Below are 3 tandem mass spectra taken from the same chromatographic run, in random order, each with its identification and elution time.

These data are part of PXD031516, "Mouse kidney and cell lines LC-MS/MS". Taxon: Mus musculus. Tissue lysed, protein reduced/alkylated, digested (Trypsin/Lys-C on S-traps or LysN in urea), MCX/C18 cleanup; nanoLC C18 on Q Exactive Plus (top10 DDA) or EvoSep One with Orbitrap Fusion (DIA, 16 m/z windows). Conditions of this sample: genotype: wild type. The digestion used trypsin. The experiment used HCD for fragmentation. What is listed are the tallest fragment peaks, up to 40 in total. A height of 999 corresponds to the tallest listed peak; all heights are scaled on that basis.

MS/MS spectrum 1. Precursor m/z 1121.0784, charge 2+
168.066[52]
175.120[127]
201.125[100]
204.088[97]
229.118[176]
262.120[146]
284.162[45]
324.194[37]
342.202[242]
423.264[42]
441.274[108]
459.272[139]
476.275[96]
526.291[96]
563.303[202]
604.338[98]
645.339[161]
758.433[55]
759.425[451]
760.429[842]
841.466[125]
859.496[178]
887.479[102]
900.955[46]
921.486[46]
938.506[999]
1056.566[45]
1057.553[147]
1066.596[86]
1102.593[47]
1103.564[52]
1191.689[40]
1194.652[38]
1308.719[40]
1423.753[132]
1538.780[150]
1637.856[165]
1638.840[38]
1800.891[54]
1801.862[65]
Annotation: 175.120 y1, 201.125 a2, 229.118 b2, 324.194 b3-18, 342.202 b3, 423.264 b4-18, 441.274 b4, 459.272 y4, 604.338 b5, 645.339 y6, 841.466 y8, 900.955 y16(2+), 921.486 y9-17, 938.506 y9, 1056.566 y19(2+), 1066.596 y10, 1194.652 y11, 1308.719 y12, 1423.753 y13, 1538.780 y14, 1637.856 y15, 1800.891 y16
Potential peptides:
1. EVIVYVDDNQKPPVGEGLNR [99%]
Retention time: 79.9 min

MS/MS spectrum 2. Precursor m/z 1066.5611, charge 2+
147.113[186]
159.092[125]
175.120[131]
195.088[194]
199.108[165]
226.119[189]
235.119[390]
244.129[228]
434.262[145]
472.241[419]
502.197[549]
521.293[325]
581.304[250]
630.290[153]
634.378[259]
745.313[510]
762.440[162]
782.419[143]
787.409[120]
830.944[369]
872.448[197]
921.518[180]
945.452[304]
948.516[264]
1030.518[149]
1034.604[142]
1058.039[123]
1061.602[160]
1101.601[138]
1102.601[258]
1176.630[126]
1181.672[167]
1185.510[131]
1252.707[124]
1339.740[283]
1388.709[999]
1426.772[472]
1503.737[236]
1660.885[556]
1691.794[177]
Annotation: 175.120 y1, 472.241 b4, 581.304 y5, 782.419 y14(2+), 830.944 y15(2+), 921.518 y8, 1034.604 y9, 1181.672 y10, 1252.707 y11, 1339.740 y12, 1426.772 y13, 1660.885 y15
Potential peptides:
1. DLKDPHSSAFLNLIGYVSR [99%]
Likely also present: KDPTGMDPDDIWQLSSSLK, 2+, precursor 1067.01. Ions: 147.113 y1, 244.129 b2, 434.262 y4, 521.293 y5, 630.290 b6, 634.378 y6, 762.440 y7, 948.516 y8, 1061.602 y9, 1176.630 y10, 1185.510 b11, 1388.709 y12, 1503.737 y13, 1691.794 y15
Retention time: 115.5 min

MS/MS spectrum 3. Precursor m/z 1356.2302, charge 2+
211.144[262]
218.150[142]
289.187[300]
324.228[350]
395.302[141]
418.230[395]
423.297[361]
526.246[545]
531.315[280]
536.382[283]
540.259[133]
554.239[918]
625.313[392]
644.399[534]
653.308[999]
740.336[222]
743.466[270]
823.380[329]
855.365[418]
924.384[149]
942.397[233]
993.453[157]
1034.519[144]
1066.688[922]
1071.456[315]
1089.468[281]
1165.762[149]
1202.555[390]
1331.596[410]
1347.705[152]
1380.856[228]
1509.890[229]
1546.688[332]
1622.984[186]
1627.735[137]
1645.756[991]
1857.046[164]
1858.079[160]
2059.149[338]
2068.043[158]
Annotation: 211.144 internal PL, 218.150 y2, 289.187 y3, 324.228 internal PLL, 418.230 y4, 423.297 internal VPLL, 526.246 a5, 531.315 y5, 536.382 internal PLLVL, 554.239 b5, 625.313 a6, 644.399 y6, 653.308 b6, 740.336 b7, 743.466 y7, 823.380 b15(2+), 855.365 b8, 924.384 b9-18, 942.397 b9, 1034.519 b19(2+), 1066.688 y10, 1071.456 b10-18, 1089.468 b10, 1165.762 y11, 1202.555 b11, 1331.596 b12, 1347.705 prec-17(2+), 1380.856 y13, 1509.890 y14, 1546.688 b14, 1622.984 y15, 1627.735 b15-18, 1645.756 b15, 2059.149 y19, 2068.043 b19
Potential peptides:
1. AVMDHVSDSFLETNVPLLVLIEAAK [90%]
Retention time: 132.5 min